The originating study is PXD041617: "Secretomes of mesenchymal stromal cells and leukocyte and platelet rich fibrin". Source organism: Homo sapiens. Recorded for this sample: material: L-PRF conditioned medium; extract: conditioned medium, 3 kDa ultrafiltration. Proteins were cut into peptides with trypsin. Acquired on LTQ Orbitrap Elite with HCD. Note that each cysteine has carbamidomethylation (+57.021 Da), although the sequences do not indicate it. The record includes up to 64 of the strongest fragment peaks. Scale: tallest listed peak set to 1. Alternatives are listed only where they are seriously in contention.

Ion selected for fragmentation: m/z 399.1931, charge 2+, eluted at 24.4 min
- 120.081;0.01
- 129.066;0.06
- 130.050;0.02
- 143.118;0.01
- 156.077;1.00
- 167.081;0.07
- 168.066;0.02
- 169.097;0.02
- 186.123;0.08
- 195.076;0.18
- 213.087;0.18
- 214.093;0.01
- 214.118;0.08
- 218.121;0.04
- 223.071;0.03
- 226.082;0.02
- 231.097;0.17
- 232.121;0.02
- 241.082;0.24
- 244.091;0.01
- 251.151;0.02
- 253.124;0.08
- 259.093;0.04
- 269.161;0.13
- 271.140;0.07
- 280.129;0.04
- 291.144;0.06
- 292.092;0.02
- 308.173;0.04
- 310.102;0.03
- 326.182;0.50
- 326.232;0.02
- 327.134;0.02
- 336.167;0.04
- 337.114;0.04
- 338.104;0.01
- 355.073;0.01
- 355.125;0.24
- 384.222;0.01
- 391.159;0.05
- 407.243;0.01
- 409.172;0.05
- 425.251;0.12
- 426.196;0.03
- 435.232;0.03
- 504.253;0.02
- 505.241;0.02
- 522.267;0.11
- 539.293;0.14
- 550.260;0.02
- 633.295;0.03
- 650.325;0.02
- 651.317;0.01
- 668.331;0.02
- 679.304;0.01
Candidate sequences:
1. EENVGLH (confidence 99%)
Modified residues: none; Monoisotopic mass: 796.3715 Da; Precursor error: +0.1 ppm; Explained intensity: 70%; Bond coverage: 6 of 6; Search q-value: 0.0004; Measured neutral mass: 796.372 Da; Residues whose order the peaks leave open: none
Peak assignments: y1 = 156.077; y2 = 269.161; y3 = 326.182; y4 = 425.251; y5 = 539.293; y6 = 668.331; b2 = 259.093; y2-H2O = 251.151; y3-H2O = 308.173; y4-H2O = 407.243; y5-NH3 = 522.267; y6-H2O = 650.325; b2-H2O = 241.082; b3-H2O = 355.125; a2 = 231.097; internal NV-CO = 186.123; internal NV = 214.118; internal EN-H2O = 226.082; internal EN = 244.091; internal NVG = 271.140; internal NVGL = 384.222